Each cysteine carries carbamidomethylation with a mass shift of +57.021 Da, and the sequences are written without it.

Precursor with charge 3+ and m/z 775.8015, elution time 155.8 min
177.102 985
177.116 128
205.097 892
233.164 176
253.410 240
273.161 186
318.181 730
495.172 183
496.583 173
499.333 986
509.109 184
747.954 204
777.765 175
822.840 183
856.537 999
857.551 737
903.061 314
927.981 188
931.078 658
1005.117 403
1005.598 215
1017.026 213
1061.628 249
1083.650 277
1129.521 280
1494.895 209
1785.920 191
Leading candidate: GFLFGPLVALNLNLPFIPVRK [0.90]
Modifications: none | Formula: C115H181N27O24 | Calculated monoisotopic mass: 2324.3773 Da | Backbone bonds with an ion: 7 of 20 | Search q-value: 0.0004 | Species: Nematostella vectensis
Annotation: 177.102 (a2); 205.097 (b2); 318.181 (b3); 499.333 (y4); 747.954 (y13²⁺); 856.537 (y7); 931.078 (y17²⁺); 1083.650 (y9); 1494.895 (y13)

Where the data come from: The sample was taken from Nematostella vectensis. The proteins underwent trypsin digestion. Note that the data were acquired on Q Exactive with HCD fragmentation.